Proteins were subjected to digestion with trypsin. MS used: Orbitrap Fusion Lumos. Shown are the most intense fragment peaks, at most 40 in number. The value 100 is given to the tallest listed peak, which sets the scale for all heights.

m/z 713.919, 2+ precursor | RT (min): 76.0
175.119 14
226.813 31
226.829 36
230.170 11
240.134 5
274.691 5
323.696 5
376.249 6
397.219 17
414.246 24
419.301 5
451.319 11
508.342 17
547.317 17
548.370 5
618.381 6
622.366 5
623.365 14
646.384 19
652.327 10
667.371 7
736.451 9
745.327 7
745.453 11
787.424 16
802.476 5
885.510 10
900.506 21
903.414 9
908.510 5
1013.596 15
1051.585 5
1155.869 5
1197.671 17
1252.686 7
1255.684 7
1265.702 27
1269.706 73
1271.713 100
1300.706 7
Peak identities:
* 175.12 = y1 +R
* 414.25 = y4 +PAA
* 1051.59 = y11
* 376.25 = b1 +(+304.21)-A
* 787.42 = b6
* 900.51 = b7 +L
* 1013.60 = b8 +L
* 397.22 = y4-NH3
ID: (+304.21)-AD(-18.01)GIGSLLPAAR (0.25); or (+304.21)-ADGIGS(-18.01)LLPAAR (0.15)
These differ only in where the modification sits.
Measured neutral mass: 1425.823 Da